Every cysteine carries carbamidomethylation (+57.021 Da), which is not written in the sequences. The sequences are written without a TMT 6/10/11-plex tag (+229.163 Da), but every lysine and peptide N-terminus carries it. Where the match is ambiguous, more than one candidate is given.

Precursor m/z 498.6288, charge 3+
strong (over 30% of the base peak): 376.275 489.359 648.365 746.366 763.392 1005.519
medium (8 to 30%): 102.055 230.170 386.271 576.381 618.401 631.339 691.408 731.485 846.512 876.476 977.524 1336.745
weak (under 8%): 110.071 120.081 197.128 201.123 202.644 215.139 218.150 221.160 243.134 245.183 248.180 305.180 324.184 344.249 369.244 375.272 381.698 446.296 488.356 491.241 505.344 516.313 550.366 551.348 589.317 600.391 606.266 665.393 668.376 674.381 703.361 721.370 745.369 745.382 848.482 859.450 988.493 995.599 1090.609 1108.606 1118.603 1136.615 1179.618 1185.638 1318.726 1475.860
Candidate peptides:
* RFDDLELK, probability 99%
Modified residues: only the fixed ones
Calculated mass: 1492.8655 Da
Error: -0.6 ppm
Intensity explained: 79%
Cleavages seen: 6 of 7
Precursor neutral mass: 1492.865 Da
Fragment annotation:
102.055 → imm. E
120.081 → imm. F
215.139 → internal LE-CO
230.170 → cleaved tag
243.134 → internal LE
245.183 → y2++
376.275 → y1
386.271 → b1
489.359 → y2
505.344 → a2
516.313 → b2-NH3
600.391 → y3-H2O
618.401 → y3
631.339 → b3-NH3
648.365 → b3
731.485 → y4
745.382 → b4-H2O
746.366 → b4-NH3
763.392 → b4
846.512 → y5
848.482 → a5
859.450 → b5-NH3
876.476 → b5
977.524 → a6
988.493 → b6-NH3
1005.519 → b6
1090.609 → a7
1108.606 → y7
1118.603 → b7

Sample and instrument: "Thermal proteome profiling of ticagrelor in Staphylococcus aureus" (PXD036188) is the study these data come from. organism=Staphylococcus aureus. Conditions of this sample: tmt mix: ticagrelor doses and temperatures (2D thermal proteome profiling). The peptides result from digestion with trypsin. Instrument used: Q Exactive.